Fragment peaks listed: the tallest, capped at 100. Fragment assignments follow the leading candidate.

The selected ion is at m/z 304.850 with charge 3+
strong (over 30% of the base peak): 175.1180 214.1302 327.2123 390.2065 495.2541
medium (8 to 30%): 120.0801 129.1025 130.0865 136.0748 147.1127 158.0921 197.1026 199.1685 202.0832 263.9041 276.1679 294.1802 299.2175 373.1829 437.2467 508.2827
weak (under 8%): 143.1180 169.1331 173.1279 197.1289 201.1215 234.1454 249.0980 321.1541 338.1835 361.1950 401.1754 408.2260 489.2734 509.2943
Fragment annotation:
y1	175.1180
y2	276.1679
y3	390.2065
y4	489.2734
b2	214.1302
b3	327.2123
y1-NH3	158.0921
y3-NH3	373.1829
b2-NH3	197.1026
b7-NH3 2+	361.1950
a3	299.2175
int. PV-CO	169.1331
int. PV	197.1289
Best hit: GRIPVNTR
Est. probability: 99%
Modifications: none; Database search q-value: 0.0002; Source protein: Dihydrolipoyl dehydrogenase, mitochondrial (Dld, Q6P6R2); Position in protein: 335-342; Taxon: Rattus norvegicus; Measured neutral mass: 911.528 Da; Order taken from the database: G1-R2

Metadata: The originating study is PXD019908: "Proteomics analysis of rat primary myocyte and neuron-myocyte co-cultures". The material is from Rattus norvegicus. The study asks how sympathetic neurons affect cardiomyocyte network dynamics and conduction, using neonatal rat cardiomyocyte monocultures and sympathetic stellate neuron–cardiomyocyte co-cultures. Label-free proteomics compared co-cultures with myocyte monocultures. Only the co-culture runs are in this set. Protease for the digest: trypsin. Instrument used: Q Exactive.